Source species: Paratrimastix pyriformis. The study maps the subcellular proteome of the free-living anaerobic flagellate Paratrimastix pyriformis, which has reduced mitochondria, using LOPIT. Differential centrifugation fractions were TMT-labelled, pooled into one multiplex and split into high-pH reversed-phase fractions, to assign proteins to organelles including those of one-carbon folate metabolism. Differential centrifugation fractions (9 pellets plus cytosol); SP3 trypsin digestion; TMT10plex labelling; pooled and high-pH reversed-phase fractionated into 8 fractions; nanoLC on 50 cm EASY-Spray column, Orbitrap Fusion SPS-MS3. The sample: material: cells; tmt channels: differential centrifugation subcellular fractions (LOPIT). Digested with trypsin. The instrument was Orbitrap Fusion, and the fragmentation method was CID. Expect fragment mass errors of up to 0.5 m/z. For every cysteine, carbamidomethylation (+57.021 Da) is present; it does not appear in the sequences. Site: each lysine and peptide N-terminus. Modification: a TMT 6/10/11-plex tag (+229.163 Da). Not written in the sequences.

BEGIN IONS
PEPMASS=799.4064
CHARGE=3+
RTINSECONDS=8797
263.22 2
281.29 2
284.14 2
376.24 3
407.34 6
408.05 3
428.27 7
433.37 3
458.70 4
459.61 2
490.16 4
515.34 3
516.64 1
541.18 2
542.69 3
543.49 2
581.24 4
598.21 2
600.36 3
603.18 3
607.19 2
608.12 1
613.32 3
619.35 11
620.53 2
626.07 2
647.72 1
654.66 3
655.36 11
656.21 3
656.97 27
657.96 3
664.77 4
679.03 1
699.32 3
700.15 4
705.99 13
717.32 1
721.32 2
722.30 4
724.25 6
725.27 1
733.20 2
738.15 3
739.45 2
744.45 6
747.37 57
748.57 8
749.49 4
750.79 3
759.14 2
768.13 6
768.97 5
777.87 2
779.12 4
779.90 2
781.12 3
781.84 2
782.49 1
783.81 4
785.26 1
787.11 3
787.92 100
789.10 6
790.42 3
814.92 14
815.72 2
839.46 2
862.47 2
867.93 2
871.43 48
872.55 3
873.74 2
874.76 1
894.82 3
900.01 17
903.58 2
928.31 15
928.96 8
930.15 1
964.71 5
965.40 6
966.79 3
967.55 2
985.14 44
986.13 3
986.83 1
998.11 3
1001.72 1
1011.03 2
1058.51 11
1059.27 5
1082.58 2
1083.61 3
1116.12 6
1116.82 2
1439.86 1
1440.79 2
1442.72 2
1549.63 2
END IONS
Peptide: KEEAPAEDDGGALGGLFDF - 0.99
Modifications: only the fixed ones | Precursor mass error: +1.0 ppm | Share of listed intensity explained: 28% | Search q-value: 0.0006 | Source protein: 60S acidic ribosomal protein P1 (PAPYR_11748, A0ABQ8U5K9) | Protein positions: 96-114 | Observed mass: 2395.197 Da
Peak assignments:
b13^2: 871.43
b16^2: 985.14
b14^2: 900.01
b15^2: 928.31
b12^2: 814.92
b17^2: 1058.51
y6: 655.36
y3: 428.27
b18^2: 1116.12
y6 13C: 656.21
y5: 598.21